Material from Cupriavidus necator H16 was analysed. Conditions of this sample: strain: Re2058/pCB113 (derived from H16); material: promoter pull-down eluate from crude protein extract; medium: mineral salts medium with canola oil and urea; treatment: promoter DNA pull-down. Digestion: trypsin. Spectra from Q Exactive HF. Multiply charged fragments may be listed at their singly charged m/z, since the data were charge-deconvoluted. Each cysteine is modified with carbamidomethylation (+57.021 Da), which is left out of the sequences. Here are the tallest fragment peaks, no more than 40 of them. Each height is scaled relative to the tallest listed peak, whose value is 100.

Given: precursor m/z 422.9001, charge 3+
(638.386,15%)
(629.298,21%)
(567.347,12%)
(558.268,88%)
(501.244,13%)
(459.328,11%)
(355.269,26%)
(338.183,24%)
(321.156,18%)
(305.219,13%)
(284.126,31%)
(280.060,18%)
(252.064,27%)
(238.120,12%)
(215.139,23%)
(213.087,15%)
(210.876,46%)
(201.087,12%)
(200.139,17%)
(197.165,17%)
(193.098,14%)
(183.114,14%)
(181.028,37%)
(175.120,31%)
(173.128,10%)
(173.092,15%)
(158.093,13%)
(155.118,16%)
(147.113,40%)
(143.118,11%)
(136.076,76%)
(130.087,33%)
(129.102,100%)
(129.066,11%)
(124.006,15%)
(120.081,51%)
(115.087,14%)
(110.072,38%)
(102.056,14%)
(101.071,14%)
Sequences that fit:
#1 KLLPDAAGYYR (very strong)
Formula: C59H91N15O16
Theoretical neutral mass: 1265.6768 Da
Precursor error: +1.3 ppm
Matched intensity: 36%
Precursor neutral mass: 1265.678 Da
Interpreted peaks: {"imm(Y)": 136.076, "y1-NH3": 158.093, "y1": 175.120, "internal PDA": 284.126, "y2-NH3": 321.156, "y2": 338.183, "b3": 355.269, "y3": 501.244, "y4": 558.268, "b5": 567.347, "y5": 629.298, "b6": 638.386}